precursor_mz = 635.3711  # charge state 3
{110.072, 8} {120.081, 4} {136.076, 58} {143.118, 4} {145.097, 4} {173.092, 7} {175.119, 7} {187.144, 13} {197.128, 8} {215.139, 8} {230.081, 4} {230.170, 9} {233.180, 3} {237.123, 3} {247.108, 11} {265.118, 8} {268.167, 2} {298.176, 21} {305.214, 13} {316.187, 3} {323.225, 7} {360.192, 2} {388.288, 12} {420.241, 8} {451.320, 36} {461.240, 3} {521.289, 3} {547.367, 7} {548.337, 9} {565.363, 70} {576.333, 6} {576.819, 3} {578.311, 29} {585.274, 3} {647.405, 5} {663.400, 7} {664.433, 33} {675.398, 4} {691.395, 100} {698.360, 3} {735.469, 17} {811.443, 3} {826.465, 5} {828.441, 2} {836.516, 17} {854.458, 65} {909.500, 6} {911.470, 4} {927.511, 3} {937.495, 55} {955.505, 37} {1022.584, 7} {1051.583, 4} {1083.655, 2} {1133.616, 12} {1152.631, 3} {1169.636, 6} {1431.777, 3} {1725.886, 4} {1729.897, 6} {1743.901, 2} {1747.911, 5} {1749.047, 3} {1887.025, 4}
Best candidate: [TMTpro]-DTGLYTITAVNK[TMTpro] (confident)
PTMs: a TMTpro tag on the N-terminus and a TMTpro tag on K12 | Formula: C73[13C]14H144N16[15N]4O26 | Calculated monoisotopic mass: 1903.0912 Da | Precursor error: +0.2 ppm | Explained intensity: 80% | Backbone bonds with an ion: 11 of 11 | Residues the ladder does not order: none
Labelled peaks:
{110.072, 8}(?) {120.081, 4}(?) {136.076, 58}(imm. Y) {143.118, 4}(?) {145.097, 4}(internal-TA-28) {173.092, 7}(internal-TA) {175.119, 7}(?) {187.144, 13}(internal-TI-28) {197.128, 8}(internal-TI-18) {215.139, 8}(internal-TI) {230.081, 4}(?) {230.170, 9}(?) {233.180, 3}(?) {237.123, 3}(internal-YT-28) {247.108, 11}(internal-YT-18) {265.118, 8}(internal-YT) {268.167, 2}(?) {298.176, 21}(internal-TIT-18) {305.214, 13}(tag ion) {316.187, 3}(internal-TIT) {323.225, 7}(?) {360.192, 2}(?) {388.288, 12}(?) {420.241, 8}(b(1)) {451.320, 36}(y(1)) {461.240, 3}(?) {521.289, 3}(b(2)) {547.367, 7}(?) {548.337, 9}(y(2)-17) {565.363, 70}(y(2)) {576.333, 6}(?) {576.819, 3}(?) {578.311, 29}(b(3)) {585.274, 3}(?) {647.405, 5}(y(3)-17) {663.400, 7}(a(4)) {664.433, 33}(y(3)) {675.398, 4}(?) {691.395, 100}(b(4)) {698.360, 3}(?) {735.469, 17}(y(4)) {811.443, 3}(?) {826.465, 5}(a(5)) {828.441, 2}(?) {836.516, 17}(y(5)) {854.458, 65}(b(5)) {909.500, 6}(?) {911.470, 4}(?) {927.511, 3}(a(6)) {937.495, 55}(b(6)-18) {955.505, 37}(b(6)) {1022.584, 7}(?) {1051.583, 4}(?) {1083.655, 2}(?) {1133.616, 12}(?) {1152.631, 3}(?) {1169.636, 6}(b(8)) {1431.777, 3}(?) {1725.886, 4}(?) {1729.897, 6}(?) {1743.901, 2}(?) {1747.911, 5}(?) {1749.047, 3}(?) {1887.025, 4}(?)

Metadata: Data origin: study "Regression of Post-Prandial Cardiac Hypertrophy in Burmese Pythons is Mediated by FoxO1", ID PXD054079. The material is from Python bivittatus. Sample details: material: heart ventricle tissue; mixed: pooled feeding timepoints (TMT multiplex). Digestion: trypsin. Acquired on Q Exactive HF-X. Fragment m/z values are singly charged equivalents where a charge could be assigned, and as recorded otherwise.